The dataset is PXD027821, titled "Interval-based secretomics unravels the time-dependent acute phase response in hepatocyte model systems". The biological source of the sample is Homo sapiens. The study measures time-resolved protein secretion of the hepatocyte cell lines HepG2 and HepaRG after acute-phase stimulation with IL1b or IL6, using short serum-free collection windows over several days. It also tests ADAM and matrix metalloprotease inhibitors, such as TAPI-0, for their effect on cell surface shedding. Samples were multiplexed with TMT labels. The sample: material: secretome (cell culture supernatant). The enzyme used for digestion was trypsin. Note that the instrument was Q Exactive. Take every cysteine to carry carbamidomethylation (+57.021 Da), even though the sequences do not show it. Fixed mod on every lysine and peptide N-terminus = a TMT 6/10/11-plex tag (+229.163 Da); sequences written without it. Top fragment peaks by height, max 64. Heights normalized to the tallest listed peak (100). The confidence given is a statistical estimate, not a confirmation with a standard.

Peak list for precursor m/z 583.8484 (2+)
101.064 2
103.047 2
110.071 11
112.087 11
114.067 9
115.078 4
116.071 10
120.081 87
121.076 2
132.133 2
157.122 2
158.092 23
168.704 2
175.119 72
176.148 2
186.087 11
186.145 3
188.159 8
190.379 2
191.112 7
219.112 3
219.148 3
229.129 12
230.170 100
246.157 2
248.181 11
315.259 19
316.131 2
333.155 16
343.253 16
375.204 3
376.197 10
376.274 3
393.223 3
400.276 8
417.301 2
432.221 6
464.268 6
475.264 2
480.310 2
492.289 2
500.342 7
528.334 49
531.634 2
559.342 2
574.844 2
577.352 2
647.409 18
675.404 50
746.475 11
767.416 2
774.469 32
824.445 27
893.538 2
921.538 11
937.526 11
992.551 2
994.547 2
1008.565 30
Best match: IGQFVFAR, 99%
Calculated monoisotopic mass: 1165.6811 Da; Mass error: +1.0 ppm; Intensity explained: 81%; Bonds covered: 7 of 7; Species: Homo sapiens; Observed mass: 1165.682 Da; Residues whose order the peaks leave open: none
Matched peaks:
101.064 2 unassigned
103.047 2 unassigned
110.071 11 unassigned
112.087 11 imm R-NH3
114.067 9 unassigned
115.078 4 unassigned
116.071 10 unassigned
120.081 87 imm F
121.076 2 unassigned
132.133 2 unassigned
157.122 2 unassigned
158.092 23 y1-NH3
168.704 2 unassigned
175.119 72 y1
176.148 2 unassigned
186.087 11 internal GQ
186.145 3 unassigned
188.159 8 unassigned
190.379 2 unassigned
191.112 7 unassigned
219.112 3 internal FA
219.148 3 unassigned
229.129 12 y2-NH3
230.170 100 cleaved tag
246.157 2 y2
248.181 11 unassigned
315.259 19 a1
316.131 2 unassigned
333.155 16 internal GQF
343.253 16 b1
375.204 3 internal QFV
376.197 10 y3-NH3
376.274 3 unassigned
393.223 3 y3
400.276 8 b2
417.301 2 unassigned
432.221 6 internal GQFV
464.268 6 unassigned
475.264 2 y4-NH3
480.310 2 unassigned
492.289 2 y4
500.342 7 a3
528.334 49 b3
531.634 2 unassigned
559.342 2 unassigned
574.844 2 precursor-H2O^2
577.352 2 unassigned
647.409 18 a4
675.404 50 b4
746.475 11 a5
767.416 2 y6
774.469 32 b5
824.445 27 y7
893.538 2 a6
921.538 11 b6
937.526 11 unassigned
992.551 2 unassigned
994.547 2 unassigned
1008.565 30 unassigned